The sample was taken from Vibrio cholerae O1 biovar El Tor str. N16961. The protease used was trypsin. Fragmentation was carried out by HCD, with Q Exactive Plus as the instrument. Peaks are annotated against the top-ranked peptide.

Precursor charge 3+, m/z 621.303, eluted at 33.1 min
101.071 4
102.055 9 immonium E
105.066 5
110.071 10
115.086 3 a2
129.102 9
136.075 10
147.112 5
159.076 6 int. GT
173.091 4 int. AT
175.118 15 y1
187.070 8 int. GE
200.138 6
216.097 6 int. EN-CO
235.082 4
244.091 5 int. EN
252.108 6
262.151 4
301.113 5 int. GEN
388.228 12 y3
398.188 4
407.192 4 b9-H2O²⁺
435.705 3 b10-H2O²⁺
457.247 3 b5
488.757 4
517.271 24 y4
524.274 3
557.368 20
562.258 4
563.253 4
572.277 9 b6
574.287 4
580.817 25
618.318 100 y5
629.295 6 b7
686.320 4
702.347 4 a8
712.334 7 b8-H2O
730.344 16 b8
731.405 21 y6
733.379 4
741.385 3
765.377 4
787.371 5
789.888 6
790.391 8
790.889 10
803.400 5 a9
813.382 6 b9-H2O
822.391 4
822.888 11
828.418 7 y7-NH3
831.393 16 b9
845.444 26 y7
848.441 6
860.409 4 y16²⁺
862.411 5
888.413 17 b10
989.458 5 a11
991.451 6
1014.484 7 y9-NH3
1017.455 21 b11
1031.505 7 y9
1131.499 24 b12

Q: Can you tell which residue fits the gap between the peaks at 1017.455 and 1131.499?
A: Here the gap is 114.044, a match for asparagine (N) with its residue mass of 114.043.

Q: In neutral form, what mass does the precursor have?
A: Neutral mass: 1860.887 Da; formula: (m/z − 1.00728) × 3.

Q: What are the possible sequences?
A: AATRGDGTTGENITENVR [firm]

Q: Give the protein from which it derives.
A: DNA ligase (ligA, Q9KTD1), residues 133 to 150.